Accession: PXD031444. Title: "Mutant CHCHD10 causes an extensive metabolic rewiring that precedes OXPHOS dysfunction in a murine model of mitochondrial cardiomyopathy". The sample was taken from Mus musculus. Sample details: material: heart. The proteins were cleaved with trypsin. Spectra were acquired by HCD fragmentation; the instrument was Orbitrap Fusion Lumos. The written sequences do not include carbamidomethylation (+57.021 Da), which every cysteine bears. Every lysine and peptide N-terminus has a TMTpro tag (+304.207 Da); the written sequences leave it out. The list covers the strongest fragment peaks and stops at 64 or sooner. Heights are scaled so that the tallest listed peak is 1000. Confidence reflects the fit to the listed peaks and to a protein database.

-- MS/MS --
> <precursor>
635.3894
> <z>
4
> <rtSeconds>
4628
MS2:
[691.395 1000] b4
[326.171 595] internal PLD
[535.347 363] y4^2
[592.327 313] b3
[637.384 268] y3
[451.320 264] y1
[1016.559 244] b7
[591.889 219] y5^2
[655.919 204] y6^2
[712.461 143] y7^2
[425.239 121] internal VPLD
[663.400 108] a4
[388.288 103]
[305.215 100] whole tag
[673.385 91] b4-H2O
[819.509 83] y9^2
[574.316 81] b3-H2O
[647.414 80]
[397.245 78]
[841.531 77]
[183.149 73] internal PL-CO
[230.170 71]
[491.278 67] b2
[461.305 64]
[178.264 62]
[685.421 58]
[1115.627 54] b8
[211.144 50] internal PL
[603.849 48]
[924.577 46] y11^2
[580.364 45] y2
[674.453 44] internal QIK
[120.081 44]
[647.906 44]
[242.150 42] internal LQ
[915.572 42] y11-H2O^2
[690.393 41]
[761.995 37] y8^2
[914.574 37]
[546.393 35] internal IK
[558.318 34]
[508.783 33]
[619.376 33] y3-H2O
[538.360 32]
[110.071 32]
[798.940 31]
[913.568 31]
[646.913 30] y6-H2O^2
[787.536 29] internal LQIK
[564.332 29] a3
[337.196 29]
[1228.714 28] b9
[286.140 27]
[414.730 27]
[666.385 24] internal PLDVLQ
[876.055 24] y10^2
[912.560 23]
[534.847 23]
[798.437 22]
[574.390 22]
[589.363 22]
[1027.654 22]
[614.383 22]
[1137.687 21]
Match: GETVPLDVLQIKGEK (99%)
Mods: only the fixed ones
Theoretical neutral mass: 2537.5250 Da
Error: +1.4 ppm
Share of listed intensity explained: 80%
Backbone bonds with an ion: 13 of 14
From protein: Acylglycerol kinase, mitochondrial (Agk, Q9ESW4)
Location: 185-199
Species: Mus musculus
Order not fixed by the main ion series: G1-E2